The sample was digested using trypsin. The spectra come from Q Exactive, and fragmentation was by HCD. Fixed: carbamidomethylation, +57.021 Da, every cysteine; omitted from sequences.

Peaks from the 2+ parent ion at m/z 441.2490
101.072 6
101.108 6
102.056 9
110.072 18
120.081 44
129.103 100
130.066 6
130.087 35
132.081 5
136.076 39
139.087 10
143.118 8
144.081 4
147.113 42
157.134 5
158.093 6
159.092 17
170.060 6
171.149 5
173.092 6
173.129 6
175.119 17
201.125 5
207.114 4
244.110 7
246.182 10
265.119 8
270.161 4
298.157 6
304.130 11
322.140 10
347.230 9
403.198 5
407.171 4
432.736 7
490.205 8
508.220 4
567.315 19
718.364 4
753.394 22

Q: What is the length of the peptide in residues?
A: Peptide length = 7 residues.

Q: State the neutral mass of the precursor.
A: Using (m/z − 1.00728) × 2, the mass is 880.483 Da.

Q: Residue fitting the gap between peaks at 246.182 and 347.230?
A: Subtraction gives 101.048, which matches the residue mass of threonine (T) (101.048).

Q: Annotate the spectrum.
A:
- y1, 147.113
- y2, 246.182
- y3, 347.230
- y5, 567.315
- y6, 753.394
- y1-H2O, 129.103
- y1-NH3, 130.087
- b2-NH3, 298.157
- b6-NH3, 718.364
- a1, 101.108
- precursor-NH3 2+, 432.736
- internal-GYT-H2O, 304.130
- internal-GYT, 322.140
- internal-WGY, 407.171
- internal-WGYT, 508.220
- imm(Y), 136.076
- imm(W), 159.092

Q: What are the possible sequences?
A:
1. KWGYTVK: 99%

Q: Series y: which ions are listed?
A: y1, y2, y3, y5 and y6.